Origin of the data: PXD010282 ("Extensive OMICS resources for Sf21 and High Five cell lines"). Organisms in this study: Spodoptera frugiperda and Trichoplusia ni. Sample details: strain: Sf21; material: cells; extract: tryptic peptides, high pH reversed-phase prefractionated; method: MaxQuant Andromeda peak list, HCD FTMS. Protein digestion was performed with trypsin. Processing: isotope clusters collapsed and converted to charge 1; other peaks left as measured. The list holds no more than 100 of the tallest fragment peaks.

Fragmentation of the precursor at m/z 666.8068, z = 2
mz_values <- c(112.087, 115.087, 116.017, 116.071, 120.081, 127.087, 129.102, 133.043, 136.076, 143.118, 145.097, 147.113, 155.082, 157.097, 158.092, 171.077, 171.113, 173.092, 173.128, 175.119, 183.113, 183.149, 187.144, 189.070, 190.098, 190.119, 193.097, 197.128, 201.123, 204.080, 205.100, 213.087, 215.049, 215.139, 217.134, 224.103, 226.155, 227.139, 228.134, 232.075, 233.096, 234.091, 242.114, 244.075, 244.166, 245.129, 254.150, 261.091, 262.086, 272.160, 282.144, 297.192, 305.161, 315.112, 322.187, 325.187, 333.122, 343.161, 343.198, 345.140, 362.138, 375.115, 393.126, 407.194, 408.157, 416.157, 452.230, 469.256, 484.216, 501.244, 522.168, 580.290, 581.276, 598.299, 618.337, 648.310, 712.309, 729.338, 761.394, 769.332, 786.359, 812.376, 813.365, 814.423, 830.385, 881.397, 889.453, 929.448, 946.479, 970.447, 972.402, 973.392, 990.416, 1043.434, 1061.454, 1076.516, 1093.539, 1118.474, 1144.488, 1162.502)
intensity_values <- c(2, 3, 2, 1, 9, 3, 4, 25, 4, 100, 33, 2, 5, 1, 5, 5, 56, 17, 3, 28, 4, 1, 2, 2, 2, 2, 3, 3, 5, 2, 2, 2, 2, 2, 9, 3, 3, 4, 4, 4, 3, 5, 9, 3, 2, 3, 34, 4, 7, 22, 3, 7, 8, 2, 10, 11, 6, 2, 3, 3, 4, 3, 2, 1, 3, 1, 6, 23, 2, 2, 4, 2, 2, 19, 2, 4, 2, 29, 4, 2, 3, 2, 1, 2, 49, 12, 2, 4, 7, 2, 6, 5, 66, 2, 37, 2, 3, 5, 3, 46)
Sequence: AVTAC(cam)TMEFFR (0.99)
Elemental formula: C58H89N15O17S2
Precursor mass error: -0.9 ppm
Backbone bonds with an ion: 9 of 10
Order not fixed by the main ion series: A1-V2
Identified fragments:
y1: 175.12
y2: 322.19
y3: 469.26
y4: 598.30
y5: 729.34
y6: 830.39
y7: 990.42
y8: 1061.45
y9: 1162.50
b2: 171.11
b3: 272.16
b4: 343.20
y1-NH3: 158.09
y2-NH3: 305.16
y3-NH3: 452.23
y4-H2O: 580.29
y4-NH3: 581.28
y5-NH3: 712.31
y6-H2O: 812.38
y6-NH3: 813.37
y7-H2O: 972.40
y7-NH3: 973.39
y8-H2O: 1043.43
y9-H2O: 1144.49
b3-H2O: 254.15
b4-H2O: 325.19
a2: 143.12
a3: 244.17
internal TA-CO: 145.10
internal TA-H2O: 155.08
internal TA: 173.09
internal VT-CO: 173.13
internal VT-H2O: 183.11
internal VT: 201.12
internal AC(cam)-CO: 204.08
internal TM-CO: 205.10
internal AC(cam): 232.08
internal TM: 233.10
internal C(cam)T-CO: 234.09
internal C(cam)T-H2O: 244.08
internal ME: 261.09
internal C(cam)T: 262.09
internal TAC(cam)-H2O: 315.11
internal TAC(cam): 333.12
internal TME: 362.14
internal C(cam)TM-H2O: 375.12
internal C(cam)TM: 393.13
internal MEF: 408.16
internal C(cam)TME: 522.17
imm(R-NH3): 112.09
imm(F): 120.08
imm(C(cam)): 133.04